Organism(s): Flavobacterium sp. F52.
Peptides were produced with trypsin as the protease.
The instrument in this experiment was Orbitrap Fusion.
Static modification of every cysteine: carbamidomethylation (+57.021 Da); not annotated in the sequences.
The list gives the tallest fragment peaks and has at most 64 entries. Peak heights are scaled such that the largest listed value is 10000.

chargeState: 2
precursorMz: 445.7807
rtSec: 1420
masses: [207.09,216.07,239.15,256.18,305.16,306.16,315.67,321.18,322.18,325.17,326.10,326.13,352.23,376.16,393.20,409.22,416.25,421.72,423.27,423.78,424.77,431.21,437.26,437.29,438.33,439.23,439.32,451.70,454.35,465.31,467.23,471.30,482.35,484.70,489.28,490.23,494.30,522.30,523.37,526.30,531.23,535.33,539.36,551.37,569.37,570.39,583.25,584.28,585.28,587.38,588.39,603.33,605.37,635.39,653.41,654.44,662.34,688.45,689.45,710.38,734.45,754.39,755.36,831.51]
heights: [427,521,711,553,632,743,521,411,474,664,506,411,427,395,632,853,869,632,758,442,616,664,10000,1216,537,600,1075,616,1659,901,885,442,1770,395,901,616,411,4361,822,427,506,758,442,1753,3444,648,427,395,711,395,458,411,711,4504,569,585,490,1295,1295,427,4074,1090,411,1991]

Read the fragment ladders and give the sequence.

Precursor m/z 445.7807 at 2+ works out to 889.547 Da neutral mass.

y series, read from the C-terminus, beginning at water plus a proton (19.018):
y? 409.22: +390.20 = residues not identified by this step
y? 522.30: +113.08 = L/I
y? 635.39: +113.09 = L/I
y? 734.45: +99.06 = V
End of the y ladder to MH+: 156.10 = R

From a start of one proton (1.007), the b ions read from the N-terminal end:
b2 256.18: +255.17 = a gap, perhaps R + V
b4 482.35: +226.17 = tentatively L/I + L/I
b5 569.37: +87.02 = S
Mass difference, last b ion to MH+ minus H2O: 303.17 = a gap, perhaps F + R

These steps get as far as RVLLS[303.17 Da], leaving the gaps open. I and L are not distinguished.

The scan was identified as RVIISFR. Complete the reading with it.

303.17 Da is FR, whose residues add up to 303.170.
Total: 889.550 Da calculated, 889.547 Da from the precursor.

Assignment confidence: very high
Peak annotations: 239.15 [b2-17]; 256.18 [b2]; 305.16 [y2-17]; 352.23 [b3-17]; 409.22 [y3]; 437.26 [prec-17^2]; 454.35 [a4]; 465.31 [b4-17]; 482.35 [b4]; 522.30 [y4]; 551.37 [b5-18]; 569.37 [b5]; 635.39 [y5]; 734.45 [y6]